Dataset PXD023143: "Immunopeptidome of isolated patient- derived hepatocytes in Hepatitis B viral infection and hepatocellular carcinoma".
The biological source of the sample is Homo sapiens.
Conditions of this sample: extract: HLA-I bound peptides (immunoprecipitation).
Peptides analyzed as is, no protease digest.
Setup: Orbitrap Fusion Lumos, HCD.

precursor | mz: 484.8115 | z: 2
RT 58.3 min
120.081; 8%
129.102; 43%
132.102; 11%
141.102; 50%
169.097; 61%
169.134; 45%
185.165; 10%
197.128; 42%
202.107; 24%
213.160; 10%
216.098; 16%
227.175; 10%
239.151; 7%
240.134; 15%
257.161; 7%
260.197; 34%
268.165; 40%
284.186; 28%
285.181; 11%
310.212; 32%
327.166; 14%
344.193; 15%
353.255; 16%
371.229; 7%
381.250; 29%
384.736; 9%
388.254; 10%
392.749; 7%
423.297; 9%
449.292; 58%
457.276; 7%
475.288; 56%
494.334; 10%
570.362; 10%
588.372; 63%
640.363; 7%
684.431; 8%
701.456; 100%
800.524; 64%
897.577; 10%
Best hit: APVLISQKL
P(correct): 0.99
Chemical formula: C45H81N11O12 | Calculated mass: 967.6066 Da | Precursor error: +1.9 ppm | Explained intensity: 83% | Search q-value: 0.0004 | Neutral mass: 967.608 Da | Order taken from the database: none
Ion assignments:
| m/z | ion |
|---|---|
| 132.102 | y1 |
| 141.102 | a2 |
| 169.097 | b2 |
| 169.134 | int PV-CO |
| 185.165 | int VL-CO |
| 197.128 | int PV |
| 213.160 | int VL |
| 216.098 | int SQ |
| 227.175 | int LI |
| 257.161 | int QK |
| 260.197 | y2 |
| 268.165 | b3 |
| 310.212 | int PVL |
| 344.193 | int SQK |
| 353.255 | a4 |
| 371.229 | y3-NH3 |
| 381.250 | b4 |
| 388.254 | y3 |
| 423.297 | int PVLI |
| 449.292 | y8++ |
| 457.276 | y4-H2O |
| 475.288 | y4 |
| 494.334 | b5 |
| 570.362 | y5-H2O |
| 588.372 | y5 |
| 684.431 | y6-NH3 |
| 701.456 | y6 |
| 800.524 | y7 |
| 897.577 | y8 |